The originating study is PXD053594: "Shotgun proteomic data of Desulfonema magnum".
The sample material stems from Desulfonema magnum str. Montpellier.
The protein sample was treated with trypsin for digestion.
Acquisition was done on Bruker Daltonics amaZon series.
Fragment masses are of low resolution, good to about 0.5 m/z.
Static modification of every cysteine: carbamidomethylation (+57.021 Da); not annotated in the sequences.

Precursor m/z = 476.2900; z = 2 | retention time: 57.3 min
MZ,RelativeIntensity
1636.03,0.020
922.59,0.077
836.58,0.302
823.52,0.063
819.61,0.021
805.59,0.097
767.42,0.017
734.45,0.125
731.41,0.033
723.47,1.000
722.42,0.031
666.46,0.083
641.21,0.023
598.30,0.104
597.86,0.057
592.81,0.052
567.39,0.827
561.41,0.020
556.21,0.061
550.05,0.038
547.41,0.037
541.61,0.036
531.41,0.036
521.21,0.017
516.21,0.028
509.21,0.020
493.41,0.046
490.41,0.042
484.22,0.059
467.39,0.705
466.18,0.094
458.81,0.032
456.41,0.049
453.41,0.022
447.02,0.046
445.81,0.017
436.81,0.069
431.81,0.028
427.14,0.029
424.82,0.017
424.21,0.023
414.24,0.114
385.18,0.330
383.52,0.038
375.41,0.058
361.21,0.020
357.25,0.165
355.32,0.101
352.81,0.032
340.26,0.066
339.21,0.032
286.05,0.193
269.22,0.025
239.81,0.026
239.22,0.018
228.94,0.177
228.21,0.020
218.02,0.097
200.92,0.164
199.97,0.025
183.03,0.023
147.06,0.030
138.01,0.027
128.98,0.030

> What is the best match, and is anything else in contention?
DLGVVLHAK - 99%

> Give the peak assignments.
  147.06 y1
  218.02 y2
  355.32 y3
  567.39 y5
  666.46 y6
  723.47 y7
  836.58 y8
  228.94 b2
  286.05 b3
  385.18 b4
  484.22 b5
  734.45 b7
  805.59 b8
  128.98 y1-H2O
  819.61 y8-NH3
  466.18 b5-H2O
  357.25 a4
  200.92 a2 or y2-NH3
  467.39 parent-H2O++

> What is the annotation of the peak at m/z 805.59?
The identity of the m/z 805.59 peak is b8: the first 8 residues (DLGVVLHA), charge 1+.

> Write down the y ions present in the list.
y1, y2, y3, y5, y6, y7 and y8.

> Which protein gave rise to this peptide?
CO-methylating acetyl-CoA synthase (cdhC, A0A975BGZ4), residues 451 to 459.

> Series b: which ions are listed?
b2, b3, b4, b5, b7 and b8.